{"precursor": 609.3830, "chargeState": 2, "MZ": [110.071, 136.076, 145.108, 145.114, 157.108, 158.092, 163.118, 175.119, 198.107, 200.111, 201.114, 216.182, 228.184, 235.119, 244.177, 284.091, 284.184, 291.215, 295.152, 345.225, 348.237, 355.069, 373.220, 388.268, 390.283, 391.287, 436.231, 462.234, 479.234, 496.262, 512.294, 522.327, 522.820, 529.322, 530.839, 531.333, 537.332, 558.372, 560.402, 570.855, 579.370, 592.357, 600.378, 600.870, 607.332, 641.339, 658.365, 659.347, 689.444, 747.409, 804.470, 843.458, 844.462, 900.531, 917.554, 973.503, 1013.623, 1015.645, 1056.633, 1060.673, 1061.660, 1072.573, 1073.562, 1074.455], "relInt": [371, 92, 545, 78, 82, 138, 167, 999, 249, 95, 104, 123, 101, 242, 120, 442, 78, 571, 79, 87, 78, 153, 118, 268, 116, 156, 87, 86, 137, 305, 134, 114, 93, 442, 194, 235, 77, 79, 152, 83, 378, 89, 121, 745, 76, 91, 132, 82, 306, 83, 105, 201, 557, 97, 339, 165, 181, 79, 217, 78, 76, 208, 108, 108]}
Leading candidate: (+144.10)-RLDELK(+144.10)R
Probability: 98%
Modifications: an iTRAQ 4-plex tag on the N-terminus and an iTRAQ 4-plex tag on K6 | Chemical formula: C47[13C]6H96N16[15N]2O14 | Precursor mass error: +1.6 ppm | Bonds covered: 5 of 6 | Residues whose order the peaks leave open: L5-K6
Peak labels: y1 at 175.119; y3 at 560.402; y4 at 689.444; y4++ at 345.225; y5 at 804.470; y6 at 917.554; b3 at 529.322; b4 at 658.365; b6++ at 522.327; y1-H2O at 157.108; y1-NH3 at 158.092; y6-NH3 at 900.531; b3-NH3 at 512.294; b4-NH3 at 641.339; p-H2O++ at 600.378; p-NH3++ at 600.870; whole tag at 145.108

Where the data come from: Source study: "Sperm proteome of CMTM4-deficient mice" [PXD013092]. The sample material stems from Mus musculus. Sample conditions: material: sperm; itraq mix: Cmtm4 knockout and wild type. Digestion of the proteins employed trypsin. Recorded on Q Exactive.